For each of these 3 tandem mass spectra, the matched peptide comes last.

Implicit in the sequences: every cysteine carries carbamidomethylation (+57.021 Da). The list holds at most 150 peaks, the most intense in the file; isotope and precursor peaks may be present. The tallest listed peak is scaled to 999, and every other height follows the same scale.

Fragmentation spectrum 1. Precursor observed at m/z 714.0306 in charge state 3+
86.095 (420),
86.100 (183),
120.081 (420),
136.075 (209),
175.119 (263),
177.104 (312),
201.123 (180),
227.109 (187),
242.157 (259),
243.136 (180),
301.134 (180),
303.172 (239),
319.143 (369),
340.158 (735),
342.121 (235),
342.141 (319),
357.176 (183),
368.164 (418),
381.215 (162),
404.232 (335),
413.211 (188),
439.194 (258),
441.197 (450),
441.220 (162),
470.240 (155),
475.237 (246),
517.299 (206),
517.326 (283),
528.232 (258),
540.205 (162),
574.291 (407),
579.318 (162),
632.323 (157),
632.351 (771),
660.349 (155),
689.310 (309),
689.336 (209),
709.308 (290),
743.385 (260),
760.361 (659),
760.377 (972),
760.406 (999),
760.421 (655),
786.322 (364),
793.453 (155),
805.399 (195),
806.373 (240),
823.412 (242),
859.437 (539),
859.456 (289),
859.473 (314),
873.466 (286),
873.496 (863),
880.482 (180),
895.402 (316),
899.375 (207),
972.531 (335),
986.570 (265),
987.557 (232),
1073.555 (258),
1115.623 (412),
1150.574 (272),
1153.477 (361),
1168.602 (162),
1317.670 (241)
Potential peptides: {"NGFLEVYPFTLVADVNADR": "90%"}
Monoisotopic mass: 2139.0637 Da; Taxon: Homo sapiens; Neutral mass: 2139.070 Da
Explained peaks:
y_1 +R 175.119
y_5 574.291
y_6 +D 689.310
y_7 +A 760.361
y_8 +V 859.437
y_9 +L 972.531
y_10 +T 1073.555
y_12 +PF 1317.670
b_3 +NGF 319.143
b_6 +LEV 660.349
b_7 +Y 823.412
b_3-H2O 301.134
b_7-H2O 805.399
b_7-NH3 806.373
b_10-H2O 1150.574
imm L/I 86.095
imm F 120.081
imm Y 136.075

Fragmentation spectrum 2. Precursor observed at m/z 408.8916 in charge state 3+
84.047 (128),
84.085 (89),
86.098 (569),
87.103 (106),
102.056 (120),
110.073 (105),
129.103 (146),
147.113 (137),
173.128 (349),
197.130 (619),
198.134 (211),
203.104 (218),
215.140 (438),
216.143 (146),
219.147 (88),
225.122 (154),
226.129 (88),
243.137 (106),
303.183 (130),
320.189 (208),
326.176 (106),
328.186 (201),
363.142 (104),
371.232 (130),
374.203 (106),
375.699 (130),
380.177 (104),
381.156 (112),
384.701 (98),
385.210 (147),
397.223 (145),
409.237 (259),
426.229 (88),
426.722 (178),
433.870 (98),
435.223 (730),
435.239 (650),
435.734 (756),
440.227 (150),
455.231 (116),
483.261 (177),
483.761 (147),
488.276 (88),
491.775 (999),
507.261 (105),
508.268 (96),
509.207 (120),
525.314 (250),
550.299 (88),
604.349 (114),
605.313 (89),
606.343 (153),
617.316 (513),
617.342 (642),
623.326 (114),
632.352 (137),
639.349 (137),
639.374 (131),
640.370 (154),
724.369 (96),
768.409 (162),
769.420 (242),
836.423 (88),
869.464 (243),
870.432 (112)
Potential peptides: {"ELLTENHQLK": "99%"}
Monoisotopic mass: 1223.6510 Da; Taxon: Homo sapiens; Neutral mass: 1223.653 Da
Explained peaks:
y_1 +K 147.113
y_4 +HQL 525.314
y_5 +N 639.349
y_5++ 320.189
y_6 +E 768.409
y_6++ 384.701
y_7 +T 869.464
y_7++ 435.223
y_8++ +L 491.775
y_8+++ 328.186
b_2 +EL 243.137
y_1-H2O 129.103
y_3-NH3 371.232
y_6-H2O++ 375.699
y_7-H2O++ 426.229
y_7-NH3++ 426.722
y_8-NH3++ 483.261
b_2-H2O 225.122
a_1 102.056
a_2 215.140
internal-ENH-H2O 363.142
internal-ENH 381.156
imm L/I 86.098
imm H 110.073
imm L/I 13C 87.103
a_2 13C 216.143
y_8-NH3++ 13C 483.761

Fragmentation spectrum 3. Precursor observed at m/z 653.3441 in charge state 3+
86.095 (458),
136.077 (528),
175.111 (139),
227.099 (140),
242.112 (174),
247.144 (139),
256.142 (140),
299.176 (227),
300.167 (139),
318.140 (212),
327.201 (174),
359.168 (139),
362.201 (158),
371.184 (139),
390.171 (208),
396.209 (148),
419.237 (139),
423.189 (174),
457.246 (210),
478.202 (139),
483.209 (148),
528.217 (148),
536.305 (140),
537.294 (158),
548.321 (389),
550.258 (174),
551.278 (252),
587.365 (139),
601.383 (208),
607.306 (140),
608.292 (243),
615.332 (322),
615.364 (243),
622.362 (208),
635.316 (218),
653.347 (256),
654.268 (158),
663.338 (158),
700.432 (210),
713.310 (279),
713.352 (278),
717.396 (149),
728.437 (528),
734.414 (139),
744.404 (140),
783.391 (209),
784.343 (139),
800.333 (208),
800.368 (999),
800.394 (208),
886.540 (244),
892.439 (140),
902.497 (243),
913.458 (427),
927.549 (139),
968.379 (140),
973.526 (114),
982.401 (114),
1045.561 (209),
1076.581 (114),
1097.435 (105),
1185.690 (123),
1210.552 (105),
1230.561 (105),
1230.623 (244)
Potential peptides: {"SPGIIFIPGYLSYMNGTK": "90%"}
Monoisotopic mass: 1957.0019 Da; Taxon: Homo sapiens; Neutral mass: 1957.010 Da
Explained peaks:
y_5 550.258
y_7 +SY 800.368
y_8 +L 913.458
y_11 +PGY 1230.561
b_3 +SPG 242.112
b_7 728.437
b_10 +PGY 1045.561
y_12-H2O++ 663.338
a_7 700.432
imm L/I 86.095
imm Y 136.077

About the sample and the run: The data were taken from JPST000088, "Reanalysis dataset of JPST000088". Organism of origin: Homo sapiens. Digested with trypsin. Measurements were performed with TripleTOF 5600 as the instrument.